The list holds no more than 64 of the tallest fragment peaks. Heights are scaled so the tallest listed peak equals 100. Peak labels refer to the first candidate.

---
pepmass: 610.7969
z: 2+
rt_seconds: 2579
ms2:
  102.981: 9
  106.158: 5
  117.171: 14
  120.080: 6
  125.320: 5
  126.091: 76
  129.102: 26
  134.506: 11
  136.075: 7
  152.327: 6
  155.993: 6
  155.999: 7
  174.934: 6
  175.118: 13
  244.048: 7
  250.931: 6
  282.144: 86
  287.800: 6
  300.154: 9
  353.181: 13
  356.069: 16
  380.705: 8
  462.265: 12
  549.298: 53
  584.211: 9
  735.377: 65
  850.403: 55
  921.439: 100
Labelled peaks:
mz,ion
175.118,y1+
462.265,y4+
549.298,y5+
735.377,y6+
850.403,y7+
921.439,y8+
300.154,b2+
282.144,b2-H2O+
353.181,b3-H2O+
126.091,imm. K(ac)-NH3
Plausible peptides:
- EK(ac)ADWSSLSR	very strong
Modifications: acetylation on K2; Backbone bonds with an ion: 6 of 9; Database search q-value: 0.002; From protein: Cytochrome c oxidase subunit 4 isoform 1, mitochondrial (Cox4i1, P19783); Taxon: Mus musculus

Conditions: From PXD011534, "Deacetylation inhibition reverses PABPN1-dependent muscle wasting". Species: Mus musculus. Conditions of this sample: genotype: PABPN1 knockdown (shRNA); extract: acetyl-lysine peptide enrichment. Digestion of the proteins employed trypsin. The instrument in this experiment was Q Exactive.